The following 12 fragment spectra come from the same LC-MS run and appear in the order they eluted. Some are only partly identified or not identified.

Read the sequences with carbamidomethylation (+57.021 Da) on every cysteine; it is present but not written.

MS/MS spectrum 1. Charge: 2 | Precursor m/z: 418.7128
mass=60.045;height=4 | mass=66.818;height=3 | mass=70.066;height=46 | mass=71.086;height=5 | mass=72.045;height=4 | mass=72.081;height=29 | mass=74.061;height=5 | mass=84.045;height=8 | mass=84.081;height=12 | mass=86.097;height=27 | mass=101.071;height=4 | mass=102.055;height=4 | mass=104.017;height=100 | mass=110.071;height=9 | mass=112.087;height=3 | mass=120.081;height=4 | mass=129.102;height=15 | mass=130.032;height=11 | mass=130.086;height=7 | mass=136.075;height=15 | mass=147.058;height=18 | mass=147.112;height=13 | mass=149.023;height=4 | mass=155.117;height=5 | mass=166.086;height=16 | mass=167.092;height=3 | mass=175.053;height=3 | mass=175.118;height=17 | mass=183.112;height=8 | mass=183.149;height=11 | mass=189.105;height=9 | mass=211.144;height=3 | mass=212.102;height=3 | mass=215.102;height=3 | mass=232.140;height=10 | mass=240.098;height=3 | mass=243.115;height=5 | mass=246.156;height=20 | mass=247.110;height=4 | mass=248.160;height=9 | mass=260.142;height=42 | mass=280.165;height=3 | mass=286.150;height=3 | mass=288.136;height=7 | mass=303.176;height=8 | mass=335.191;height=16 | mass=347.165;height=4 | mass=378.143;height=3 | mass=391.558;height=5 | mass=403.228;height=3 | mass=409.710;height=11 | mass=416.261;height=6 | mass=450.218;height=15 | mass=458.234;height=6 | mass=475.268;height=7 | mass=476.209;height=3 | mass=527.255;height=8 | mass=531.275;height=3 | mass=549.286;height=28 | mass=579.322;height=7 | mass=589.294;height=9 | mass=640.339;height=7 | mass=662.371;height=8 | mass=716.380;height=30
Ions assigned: no ion series assigned
Assignment: no peptide assigned

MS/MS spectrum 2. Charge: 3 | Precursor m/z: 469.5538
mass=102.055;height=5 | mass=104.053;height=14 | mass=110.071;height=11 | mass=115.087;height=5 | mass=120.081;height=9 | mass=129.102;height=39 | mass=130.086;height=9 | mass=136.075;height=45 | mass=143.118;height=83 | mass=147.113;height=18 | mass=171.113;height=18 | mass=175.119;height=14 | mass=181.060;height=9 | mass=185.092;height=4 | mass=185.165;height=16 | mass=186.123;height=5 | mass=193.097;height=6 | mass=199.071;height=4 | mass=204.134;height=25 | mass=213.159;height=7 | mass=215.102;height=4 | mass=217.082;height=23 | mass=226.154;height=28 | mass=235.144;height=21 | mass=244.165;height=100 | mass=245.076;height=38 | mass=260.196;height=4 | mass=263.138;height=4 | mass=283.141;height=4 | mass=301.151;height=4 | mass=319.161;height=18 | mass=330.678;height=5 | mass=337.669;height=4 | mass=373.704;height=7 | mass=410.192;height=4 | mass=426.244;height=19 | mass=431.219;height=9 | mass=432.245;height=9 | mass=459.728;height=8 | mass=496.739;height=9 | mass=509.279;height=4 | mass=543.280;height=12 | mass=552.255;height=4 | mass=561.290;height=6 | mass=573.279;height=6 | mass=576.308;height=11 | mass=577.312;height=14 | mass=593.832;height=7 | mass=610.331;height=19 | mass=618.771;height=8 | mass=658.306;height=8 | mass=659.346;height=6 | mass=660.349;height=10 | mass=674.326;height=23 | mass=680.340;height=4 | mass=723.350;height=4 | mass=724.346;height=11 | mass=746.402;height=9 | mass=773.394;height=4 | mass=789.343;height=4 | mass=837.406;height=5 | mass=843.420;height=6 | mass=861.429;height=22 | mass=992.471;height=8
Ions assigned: no ion series assigned
Assignment: none found

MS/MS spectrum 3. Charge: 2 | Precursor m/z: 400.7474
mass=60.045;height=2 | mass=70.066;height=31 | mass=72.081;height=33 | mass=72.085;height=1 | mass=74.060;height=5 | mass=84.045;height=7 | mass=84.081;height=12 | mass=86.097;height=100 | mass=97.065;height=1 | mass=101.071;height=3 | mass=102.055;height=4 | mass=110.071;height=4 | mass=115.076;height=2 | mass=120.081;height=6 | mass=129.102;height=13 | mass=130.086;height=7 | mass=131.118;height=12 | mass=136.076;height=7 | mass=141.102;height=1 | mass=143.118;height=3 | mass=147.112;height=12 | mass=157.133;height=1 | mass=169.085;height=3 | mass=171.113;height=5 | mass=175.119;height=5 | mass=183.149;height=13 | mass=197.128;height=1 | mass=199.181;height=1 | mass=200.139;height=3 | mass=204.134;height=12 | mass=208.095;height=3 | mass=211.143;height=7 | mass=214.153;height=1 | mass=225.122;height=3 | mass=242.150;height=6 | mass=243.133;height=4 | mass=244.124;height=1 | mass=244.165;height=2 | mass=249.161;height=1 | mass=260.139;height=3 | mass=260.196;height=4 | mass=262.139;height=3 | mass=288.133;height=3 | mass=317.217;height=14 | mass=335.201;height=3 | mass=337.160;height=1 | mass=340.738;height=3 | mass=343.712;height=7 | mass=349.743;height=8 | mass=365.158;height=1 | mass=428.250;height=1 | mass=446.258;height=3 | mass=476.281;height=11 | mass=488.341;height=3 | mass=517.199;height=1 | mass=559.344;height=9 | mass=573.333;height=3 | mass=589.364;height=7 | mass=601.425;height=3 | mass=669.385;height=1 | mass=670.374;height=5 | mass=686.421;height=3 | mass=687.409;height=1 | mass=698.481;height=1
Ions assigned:
- 147.112: y1 +K
- 204.134: y2 +G
- 317.217: y3 +I
- 446.258: y4 +E
- 559.344: y5 +I
- 687.409: y6 +Q
- 242.150: b2 +LQ
- 129.102: y1-H2O
- 130.086: y1-NH3
- 428.250: y4-H2O
- 669.385: y6-H2O
- 670.374: y6-NH3
- 335.201: y6-H2O++
- 225.122: b2-NH3
- 214.153: a2
- 143.118: internal-IG-CO
- 171.113: internal-IG
- 243.133: internal-IE
- 84.045: imm E-H2O
- 84.081: imm K-NH3
- 86.097: imm L/I
- 101.071: imm Q
- 102.055: imm E
Assignment: LQIEIGK (90%)
Modified residues: none; Matched intensity: 52%

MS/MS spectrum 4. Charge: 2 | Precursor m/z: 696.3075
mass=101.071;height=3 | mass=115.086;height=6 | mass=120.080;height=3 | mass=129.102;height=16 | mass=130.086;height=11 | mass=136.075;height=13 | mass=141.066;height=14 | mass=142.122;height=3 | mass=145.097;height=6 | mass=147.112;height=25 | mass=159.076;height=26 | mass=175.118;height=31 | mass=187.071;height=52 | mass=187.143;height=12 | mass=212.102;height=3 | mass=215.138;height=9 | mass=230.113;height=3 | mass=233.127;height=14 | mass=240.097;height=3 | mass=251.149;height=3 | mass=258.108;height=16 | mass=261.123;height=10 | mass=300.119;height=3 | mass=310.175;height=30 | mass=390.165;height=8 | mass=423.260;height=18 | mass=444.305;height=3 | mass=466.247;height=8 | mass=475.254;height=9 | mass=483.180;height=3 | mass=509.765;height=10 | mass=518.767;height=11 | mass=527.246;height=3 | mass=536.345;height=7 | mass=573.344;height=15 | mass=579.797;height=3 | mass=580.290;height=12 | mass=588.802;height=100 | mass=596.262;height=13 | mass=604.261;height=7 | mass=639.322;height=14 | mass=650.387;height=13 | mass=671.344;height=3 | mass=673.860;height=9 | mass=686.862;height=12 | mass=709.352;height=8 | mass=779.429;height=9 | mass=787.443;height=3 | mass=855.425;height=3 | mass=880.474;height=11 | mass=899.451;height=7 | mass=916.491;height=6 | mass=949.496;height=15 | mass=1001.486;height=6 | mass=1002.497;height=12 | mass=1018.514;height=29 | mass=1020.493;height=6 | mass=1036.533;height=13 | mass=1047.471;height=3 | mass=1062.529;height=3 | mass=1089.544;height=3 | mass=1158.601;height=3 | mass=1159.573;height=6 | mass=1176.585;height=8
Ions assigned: no ion series assigned
Assignment: unknown
A peptide near this m/z would explain some peaks: LTPYEVDELRR (2+), giving y1 175.118, b2 215.138, y3 444.305, b4 475.254, y4 573.344, y6 787.443, y7 916.491

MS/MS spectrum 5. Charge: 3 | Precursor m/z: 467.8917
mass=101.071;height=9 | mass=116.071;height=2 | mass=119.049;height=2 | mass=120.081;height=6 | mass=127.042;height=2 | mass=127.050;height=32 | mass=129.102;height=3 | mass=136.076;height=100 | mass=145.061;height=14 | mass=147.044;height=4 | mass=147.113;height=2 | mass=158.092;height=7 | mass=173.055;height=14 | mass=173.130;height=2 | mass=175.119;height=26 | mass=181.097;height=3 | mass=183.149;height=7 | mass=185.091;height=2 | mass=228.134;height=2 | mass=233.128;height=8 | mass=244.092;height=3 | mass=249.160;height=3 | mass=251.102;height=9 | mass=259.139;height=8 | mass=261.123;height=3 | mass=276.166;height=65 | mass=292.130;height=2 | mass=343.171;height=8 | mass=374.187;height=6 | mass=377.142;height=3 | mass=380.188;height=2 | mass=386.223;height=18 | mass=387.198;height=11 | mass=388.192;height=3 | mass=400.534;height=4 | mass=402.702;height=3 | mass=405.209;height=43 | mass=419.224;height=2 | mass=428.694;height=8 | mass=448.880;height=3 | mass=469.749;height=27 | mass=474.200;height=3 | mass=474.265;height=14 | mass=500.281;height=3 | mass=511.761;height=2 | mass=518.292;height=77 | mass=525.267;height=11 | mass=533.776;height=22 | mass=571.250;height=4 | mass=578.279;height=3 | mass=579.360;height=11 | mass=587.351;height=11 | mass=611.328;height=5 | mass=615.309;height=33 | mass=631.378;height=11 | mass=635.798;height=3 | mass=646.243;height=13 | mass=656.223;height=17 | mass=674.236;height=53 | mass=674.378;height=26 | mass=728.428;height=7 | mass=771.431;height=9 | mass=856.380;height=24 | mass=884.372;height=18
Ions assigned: no ion series assigned
Assignment: unassigned

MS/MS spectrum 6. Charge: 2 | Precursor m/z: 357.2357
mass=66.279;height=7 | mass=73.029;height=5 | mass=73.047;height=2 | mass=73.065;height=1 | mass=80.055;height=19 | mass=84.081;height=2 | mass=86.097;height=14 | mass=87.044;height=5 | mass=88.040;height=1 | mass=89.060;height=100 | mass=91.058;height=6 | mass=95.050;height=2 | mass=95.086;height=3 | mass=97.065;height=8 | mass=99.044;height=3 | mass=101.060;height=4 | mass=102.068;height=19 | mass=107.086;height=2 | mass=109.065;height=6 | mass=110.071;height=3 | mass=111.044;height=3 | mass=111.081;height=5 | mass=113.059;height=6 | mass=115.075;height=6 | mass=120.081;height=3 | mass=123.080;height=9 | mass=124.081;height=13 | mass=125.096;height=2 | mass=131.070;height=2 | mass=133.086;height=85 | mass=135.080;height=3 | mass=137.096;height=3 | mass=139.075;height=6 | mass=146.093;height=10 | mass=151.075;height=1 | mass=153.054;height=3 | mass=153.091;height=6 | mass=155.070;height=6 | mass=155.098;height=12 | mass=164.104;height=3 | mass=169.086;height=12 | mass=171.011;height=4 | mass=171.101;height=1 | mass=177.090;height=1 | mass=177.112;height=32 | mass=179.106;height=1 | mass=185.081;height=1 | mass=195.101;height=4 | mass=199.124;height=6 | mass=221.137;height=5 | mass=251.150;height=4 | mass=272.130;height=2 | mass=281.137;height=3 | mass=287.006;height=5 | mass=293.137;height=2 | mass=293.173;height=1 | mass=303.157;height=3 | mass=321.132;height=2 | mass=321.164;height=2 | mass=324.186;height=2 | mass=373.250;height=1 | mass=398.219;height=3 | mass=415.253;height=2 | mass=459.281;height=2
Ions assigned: no ion series assigned
Assignment: unidentified

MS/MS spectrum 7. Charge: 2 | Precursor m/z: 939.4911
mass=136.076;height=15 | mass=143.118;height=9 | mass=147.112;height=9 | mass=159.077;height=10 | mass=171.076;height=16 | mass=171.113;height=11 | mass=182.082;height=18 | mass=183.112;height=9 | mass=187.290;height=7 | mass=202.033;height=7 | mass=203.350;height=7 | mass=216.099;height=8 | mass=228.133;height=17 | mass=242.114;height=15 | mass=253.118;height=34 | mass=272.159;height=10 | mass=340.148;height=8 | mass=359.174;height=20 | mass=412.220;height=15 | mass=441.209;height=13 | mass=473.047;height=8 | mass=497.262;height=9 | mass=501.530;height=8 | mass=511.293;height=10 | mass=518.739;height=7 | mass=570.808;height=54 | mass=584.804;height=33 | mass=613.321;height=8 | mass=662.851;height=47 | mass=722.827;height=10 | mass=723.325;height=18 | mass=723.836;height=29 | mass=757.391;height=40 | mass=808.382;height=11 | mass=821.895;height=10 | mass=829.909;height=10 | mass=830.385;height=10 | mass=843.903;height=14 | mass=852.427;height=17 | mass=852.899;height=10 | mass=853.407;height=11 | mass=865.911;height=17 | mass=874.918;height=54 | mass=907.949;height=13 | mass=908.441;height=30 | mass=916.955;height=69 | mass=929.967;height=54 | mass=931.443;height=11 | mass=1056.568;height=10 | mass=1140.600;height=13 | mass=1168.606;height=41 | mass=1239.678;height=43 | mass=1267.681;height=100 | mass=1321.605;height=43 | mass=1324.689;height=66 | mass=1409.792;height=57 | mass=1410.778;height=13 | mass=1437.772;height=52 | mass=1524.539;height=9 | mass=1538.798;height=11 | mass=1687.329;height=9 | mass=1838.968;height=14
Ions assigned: no ion series assigned
Assignment: unidentified

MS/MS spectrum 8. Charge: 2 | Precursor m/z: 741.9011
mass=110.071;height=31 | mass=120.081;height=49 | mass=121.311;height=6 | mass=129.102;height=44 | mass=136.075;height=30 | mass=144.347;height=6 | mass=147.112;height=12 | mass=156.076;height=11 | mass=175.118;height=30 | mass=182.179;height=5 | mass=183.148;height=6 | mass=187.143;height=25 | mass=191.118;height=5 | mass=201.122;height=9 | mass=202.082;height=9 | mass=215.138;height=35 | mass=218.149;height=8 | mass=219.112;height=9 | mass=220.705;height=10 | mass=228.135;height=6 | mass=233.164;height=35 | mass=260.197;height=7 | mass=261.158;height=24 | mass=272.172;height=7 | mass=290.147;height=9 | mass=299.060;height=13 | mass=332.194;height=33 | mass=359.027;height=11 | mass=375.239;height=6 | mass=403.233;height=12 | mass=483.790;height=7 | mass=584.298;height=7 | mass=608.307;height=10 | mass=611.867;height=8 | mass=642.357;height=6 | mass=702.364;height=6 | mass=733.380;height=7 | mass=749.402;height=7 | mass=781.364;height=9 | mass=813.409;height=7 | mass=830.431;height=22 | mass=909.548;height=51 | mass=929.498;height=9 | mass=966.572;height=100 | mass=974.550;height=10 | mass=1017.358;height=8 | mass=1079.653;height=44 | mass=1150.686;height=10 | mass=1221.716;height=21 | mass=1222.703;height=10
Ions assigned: no ion series assigned
Assignment: no peptide assigned

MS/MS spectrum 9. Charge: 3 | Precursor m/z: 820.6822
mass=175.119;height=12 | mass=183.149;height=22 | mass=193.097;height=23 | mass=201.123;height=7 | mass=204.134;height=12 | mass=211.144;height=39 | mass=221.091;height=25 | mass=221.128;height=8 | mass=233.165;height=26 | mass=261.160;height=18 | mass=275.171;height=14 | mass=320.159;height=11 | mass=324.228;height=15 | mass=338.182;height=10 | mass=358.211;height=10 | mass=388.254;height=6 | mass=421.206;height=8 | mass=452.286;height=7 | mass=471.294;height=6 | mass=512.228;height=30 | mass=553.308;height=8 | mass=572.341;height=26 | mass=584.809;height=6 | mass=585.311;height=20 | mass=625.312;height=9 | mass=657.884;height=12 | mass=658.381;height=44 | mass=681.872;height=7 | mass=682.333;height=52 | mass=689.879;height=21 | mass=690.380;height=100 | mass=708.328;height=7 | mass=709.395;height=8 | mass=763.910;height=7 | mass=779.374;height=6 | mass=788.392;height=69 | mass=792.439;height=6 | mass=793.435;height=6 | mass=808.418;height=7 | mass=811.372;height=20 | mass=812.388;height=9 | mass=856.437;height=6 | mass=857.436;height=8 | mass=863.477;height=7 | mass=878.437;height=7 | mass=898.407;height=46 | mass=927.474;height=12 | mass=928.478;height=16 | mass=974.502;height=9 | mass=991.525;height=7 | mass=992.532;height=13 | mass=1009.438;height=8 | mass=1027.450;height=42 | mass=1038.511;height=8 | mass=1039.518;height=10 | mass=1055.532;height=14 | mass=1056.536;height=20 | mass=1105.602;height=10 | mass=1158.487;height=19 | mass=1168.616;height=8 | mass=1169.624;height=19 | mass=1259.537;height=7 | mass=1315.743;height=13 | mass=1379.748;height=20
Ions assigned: no ion series assigned
Assignment: none found
A peptide near this m/z would explain some peaks: LFPLIQAM[+15.9949]HPSLAGK (2+), giving y2 204.134, b2 261.160, y3 275.171, b3 358.211, y4 388.254, b4 471.294, y6 572.341, y7 709.395, y8 856.437, y9 927.474, y10 1055.532, y11 1168.616

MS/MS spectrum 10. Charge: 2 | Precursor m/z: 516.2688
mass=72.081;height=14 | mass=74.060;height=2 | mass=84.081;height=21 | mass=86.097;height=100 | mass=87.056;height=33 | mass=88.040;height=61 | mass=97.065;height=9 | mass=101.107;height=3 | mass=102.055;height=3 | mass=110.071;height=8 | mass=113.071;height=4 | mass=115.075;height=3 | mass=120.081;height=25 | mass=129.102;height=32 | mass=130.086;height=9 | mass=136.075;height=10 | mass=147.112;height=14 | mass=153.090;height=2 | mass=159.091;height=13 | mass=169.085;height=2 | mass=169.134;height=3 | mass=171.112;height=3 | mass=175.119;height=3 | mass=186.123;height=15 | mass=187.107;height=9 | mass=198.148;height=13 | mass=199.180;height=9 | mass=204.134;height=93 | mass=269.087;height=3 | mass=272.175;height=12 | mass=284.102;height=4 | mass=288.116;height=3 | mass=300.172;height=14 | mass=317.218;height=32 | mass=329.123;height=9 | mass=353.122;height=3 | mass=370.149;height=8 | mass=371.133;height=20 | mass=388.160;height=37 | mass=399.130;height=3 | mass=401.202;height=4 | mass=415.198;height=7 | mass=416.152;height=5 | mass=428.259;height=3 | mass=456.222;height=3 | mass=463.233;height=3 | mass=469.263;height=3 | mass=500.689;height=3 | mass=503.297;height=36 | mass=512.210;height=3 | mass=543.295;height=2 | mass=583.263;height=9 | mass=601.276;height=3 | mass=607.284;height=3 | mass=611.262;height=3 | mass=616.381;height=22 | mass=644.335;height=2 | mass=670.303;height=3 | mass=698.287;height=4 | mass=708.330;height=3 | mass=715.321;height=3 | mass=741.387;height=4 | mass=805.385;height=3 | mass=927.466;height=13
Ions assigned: no ion series assigned
Assignment: not identified

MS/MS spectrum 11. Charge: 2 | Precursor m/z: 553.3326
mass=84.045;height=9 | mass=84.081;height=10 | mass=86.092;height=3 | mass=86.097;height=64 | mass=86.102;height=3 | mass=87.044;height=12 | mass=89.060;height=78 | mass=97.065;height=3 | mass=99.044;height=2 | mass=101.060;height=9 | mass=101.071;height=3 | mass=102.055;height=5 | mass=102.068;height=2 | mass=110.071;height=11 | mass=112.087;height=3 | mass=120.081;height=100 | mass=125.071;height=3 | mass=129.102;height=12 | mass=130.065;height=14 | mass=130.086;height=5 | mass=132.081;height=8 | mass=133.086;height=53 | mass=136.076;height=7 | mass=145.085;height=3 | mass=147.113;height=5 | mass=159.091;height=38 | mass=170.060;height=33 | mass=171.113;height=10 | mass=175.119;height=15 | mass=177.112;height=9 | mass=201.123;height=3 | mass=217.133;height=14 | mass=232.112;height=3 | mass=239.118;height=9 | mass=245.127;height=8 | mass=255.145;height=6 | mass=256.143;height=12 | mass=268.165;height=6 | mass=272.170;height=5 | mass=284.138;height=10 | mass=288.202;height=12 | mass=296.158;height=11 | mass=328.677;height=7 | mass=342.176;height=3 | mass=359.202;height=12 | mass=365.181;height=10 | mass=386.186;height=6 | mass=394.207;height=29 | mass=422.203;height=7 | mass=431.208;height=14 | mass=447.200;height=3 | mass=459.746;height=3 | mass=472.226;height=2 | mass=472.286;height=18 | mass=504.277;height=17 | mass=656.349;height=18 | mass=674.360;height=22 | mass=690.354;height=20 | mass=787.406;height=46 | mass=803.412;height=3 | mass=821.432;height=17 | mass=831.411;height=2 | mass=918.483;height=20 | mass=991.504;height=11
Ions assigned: no ion series assigned
Assignment: no reliable match

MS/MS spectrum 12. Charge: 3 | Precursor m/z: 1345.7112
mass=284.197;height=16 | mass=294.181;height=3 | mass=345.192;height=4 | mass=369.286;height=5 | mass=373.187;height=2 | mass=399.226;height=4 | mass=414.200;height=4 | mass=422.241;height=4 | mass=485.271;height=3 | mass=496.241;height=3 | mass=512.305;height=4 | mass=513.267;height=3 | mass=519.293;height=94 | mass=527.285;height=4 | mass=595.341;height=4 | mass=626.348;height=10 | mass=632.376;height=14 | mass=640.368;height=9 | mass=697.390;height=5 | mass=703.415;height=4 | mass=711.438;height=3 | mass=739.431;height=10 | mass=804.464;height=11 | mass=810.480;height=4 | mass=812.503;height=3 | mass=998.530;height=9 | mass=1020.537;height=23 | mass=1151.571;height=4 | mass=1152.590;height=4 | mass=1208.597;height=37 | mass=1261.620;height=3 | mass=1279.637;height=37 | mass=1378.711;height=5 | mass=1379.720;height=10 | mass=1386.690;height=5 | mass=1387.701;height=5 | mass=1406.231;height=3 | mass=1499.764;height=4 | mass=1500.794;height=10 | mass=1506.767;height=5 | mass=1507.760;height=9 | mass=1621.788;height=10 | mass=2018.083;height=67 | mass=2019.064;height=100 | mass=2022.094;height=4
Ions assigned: no ion series assigned
Assignment: unknown

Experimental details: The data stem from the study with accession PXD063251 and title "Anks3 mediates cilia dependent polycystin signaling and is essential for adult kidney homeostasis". Organism(s): Mus musculus. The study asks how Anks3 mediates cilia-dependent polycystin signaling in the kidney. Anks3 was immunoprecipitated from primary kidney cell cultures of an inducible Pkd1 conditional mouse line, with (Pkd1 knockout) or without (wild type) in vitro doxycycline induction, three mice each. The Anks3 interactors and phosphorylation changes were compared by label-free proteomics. Sample details: strain: Pkd1 flox/flox; Pax8rtTA; TetOCre; material: primary kidney cell culture; extract: anti-Anks3 immunoprecipitate, 75 kDa gel band. Peptides were generated by digestion with trypsin. The peptides were measured on Q Exactive Plus.